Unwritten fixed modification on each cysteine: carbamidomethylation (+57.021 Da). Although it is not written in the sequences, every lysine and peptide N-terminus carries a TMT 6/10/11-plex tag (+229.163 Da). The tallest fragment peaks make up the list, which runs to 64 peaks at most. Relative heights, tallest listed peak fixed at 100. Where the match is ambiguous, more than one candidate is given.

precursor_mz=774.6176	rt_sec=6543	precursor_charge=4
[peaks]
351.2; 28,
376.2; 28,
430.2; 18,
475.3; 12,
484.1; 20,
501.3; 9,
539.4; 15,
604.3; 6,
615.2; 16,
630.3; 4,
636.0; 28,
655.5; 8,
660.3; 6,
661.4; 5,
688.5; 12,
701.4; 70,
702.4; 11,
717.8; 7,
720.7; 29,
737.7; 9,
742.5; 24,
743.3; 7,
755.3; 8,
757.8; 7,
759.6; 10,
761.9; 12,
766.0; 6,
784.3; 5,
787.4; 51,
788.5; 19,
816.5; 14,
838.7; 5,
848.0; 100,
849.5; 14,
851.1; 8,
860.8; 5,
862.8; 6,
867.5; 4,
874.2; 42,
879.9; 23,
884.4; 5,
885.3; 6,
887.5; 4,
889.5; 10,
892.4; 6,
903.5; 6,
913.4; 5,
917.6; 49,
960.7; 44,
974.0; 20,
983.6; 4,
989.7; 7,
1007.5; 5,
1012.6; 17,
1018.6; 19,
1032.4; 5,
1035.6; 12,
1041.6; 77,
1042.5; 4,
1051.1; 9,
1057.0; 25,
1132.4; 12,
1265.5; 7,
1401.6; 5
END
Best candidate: MPETVPQEEMPGPPLNSESGEEAPTGR
Match confidence: near certain
Modifications: only the fixed ones | Molecular formula: C127[13C]4H208N33[15N]O48S2 | Calculated monoisotopic mass: 3094.4426 Da | Matched intensity: 38% | Bond coverage: 11 of 26 | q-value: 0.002 | Source protein: DNA-directed RNA polymerase I subunit RPA34 (POLR1G, O15446) | Order taken from the database: M1-T4, P11-E18, G20-E21, P24-R27
Assignments:
y4: 430.2
y5 +A: 501.3
y6 +E: 630.3
y8 +GE: 816.5
y9 +S: 903.5
y17^2: 848.0
y18^2 +M: 913.4
b4: 688.5
b5 +V: 787.4
b6 +P: 884.4
b7 +Q: 1012.6
b9^2 +EE: 636.0
b10 +M: 1401.6
b10^2: 701.4
y7-17: 742.5
y15-18^2: 761.9
y7-17 isotope: 743.3
b5 isotope: 788.5

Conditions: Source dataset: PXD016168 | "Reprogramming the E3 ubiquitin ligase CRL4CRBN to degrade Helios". Sample origin: Homo sapiens. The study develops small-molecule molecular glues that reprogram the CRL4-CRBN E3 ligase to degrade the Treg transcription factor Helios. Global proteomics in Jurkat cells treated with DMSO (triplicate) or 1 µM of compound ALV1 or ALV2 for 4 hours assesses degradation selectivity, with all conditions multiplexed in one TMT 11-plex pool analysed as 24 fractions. Sample details: run type: fraction series; strain: Jurkat; material: cells; health: T-cell acute lymphoblastic leukemia cell line; time: 4 hours; tmt channels: vehicle (DMSO) x3, ALV1 1 µM, ALV2 1 µM; fraction: 6. Proteins were subjected to digestion with trypsin. Instrument: Orbitrap Fusion Lumos (fragmentation by CID). MS2 resolution: low (0.5 m/z tolerance).